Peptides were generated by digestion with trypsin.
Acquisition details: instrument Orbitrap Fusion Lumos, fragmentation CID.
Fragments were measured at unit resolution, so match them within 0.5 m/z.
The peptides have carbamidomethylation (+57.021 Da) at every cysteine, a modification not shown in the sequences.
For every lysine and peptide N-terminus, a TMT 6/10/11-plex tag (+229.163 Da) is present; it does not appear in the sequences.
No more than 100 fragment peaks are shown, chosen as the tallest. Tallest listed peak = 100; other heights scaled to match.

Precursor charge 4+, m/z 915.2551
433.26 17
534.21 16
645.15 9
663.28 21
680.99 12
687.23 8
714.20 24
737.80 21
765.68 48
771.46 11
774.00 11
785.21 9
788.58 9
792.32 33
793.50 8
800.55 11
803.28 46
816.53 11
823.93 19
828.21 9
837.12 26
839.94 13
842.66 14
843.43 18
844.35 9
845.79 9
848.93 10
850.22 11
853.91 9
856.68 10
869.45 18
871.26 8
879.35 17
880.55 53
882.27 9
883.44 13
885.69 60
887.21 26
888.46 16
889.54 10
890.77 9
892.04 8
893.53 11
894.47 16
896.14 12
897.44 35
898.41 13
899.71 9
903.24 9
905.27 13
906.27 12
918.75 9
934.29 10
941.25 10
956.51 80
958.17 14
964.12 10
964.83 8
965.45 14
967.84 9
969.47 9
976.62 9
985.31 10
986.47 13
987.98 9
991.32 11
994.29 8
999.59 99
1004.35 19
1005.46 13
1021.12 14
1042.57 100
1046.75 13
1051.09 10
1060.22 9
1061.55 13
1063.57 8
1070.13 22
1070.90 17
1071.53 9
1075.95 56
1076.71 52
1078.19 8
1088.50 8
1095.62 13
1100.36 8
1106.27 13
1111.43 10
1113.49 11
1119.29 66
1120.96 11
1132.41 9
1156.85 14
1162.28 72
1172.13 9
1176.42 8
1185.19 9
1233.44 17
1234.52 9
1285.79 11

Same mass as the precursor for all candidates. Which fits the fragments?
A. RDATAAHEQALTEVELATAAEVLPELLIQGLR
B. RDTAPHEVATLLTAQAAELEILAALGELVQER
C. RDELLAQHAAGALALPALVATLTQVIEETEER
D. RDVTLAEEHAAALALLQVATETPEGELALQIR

C; RDELLAQHAAGALALPALVATLTQVIEETEER. The b and y ion matches total 4 for A, 10 for B, 30 for C and 10 for D.

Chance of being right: 0.98
Assigned peaks:
m/z 433.26: y3
m/z 534.21: y4
m/z 663.28: y5
m/z 792.32: y6
m/z 905.27: y7
m/z 1004.35: y8
m/z 1132.41: y9
m/z 1233.44: y10
m/z 788.58: b13++
m/z 880.55: b15++
m/z 1021.12: b18++
m/z 1106.27: b20++
m/z 1156.85: b21++
m/z 885.69: b24+++
m/z 956.51: b26+++
m/z 999.59: b27+++
m/z 1075.95: b29+++
m/z 1119.29: b30+++
m/z 1162.28: b31+++ or y22++
m/z 793.50: y6 M+1
m/z 1005.46: y8 M+1
m/z 1234.52: y10 M+1